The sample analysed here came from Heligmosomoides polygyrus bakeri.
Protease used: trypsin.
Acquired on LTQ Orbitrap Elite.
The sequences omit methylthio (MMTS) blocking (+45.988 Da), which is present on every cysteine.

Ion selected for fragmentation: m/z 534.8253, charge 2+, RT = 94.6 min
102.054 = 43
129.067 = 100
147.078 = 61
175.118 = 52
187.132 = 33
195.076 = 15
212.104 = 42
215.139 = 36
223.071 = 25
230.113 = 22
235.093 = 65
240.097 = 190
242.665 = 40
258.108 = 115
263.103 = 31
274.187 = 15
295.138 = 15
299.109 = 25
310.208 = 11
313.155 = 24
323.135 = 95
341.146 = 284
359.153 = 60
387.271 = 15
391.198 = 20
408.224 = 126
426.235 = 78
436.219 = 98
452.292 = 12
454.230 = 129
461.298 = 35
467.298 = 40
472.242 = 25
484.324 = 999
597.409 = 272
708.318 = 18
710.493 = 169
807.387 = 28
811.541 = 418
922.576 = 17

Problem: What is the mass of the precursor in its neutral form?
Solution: (m/z − 1.00728) × 2 = 1067.636 Da.

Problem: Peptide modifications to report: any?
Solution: None to report.

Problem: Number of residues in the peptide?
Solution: It has 9 residues.

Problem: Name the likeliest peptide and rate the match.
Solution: EQTLIPIVR (firm, 99%)

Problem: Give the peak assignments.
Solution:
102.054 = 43 a1
129.067 = 100 unknown
147.078 = 61 unknown
175.118 = 52 y1
187.132 = 33 unknown
195.076 = 15 unknown
212.104 = 42 unknown
215.139 = 36 internal TL
223.071 = 25 unknown
230.113 = 22 a2
235.093 = 65 unknown
240.097 = 190 b2-H2O
242.665 = 40 y4 2+
258.108 = 115 b2
263.103 = 31 unknown
274.187 = 15 y2
295.138 = 15 unknown
299.109 = 25 unknown
310.208 = 11 unknown
313.155 = 24 unknown
323.135 = 95 unknown
341.146 = 284 b3-H2O
359.153 = 60 b3
387.271 = 15 y3
391.198 = 20 unknown
408.224 = 126 unknown
426.235 = 78 unknown
436.219 = 98 unknown
452.292 = 12 unknown
454.230 = 129 b4-H2O
461.298 = 35 y8-H2O 2+
467.298 = 40 y4-NH3
472.242 = 25 b4
484.324 = 999 y4
597.409 = 272 y5
708.318 = 18 unknown
710.493 = 169 y6
807.387 = 28 unknown
811.541 = 418 y7
922.576 = 17 y8-NH3

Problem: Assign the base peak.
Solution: You are looking at y4 at m/z 484.324, which corresponds to the last 4 residues (PIVR), charge 1+.